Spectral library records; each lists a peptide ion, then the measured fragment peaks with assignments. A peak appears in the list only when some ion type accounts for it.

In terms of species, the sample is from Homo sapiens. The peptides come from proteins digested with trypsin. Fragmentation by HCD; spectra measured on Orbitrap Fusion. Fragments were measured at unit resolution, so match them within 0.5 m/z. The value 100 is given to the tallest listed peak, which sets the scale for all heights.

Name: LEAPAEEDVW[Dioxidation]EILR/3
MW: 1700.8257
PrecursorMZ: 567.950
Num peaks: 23
175.09 49 y1
201.12 14 y3++
215.11 31 a2
243.20 39 b2
288.23 31 y2
314.25 19 b3
401.30 39 y3
402.33 13 y3 13C
411.26 12 b4
482.31 13 b5
530.37 62 y4
531.35 22 y4 13C
611.37 15 b6
730.41 15 y12++ or y5-H2O
731.38 38 y5-NH3
732.39 15 y5-NH3 13C
748.46 100 y5
749.42 54 y5 13C
847.50 31 y6
848.52 17 y6 13C
855.36 12 b8
962.56 27 y7
963.51 20 y7 13C
Assignment confidence: 90%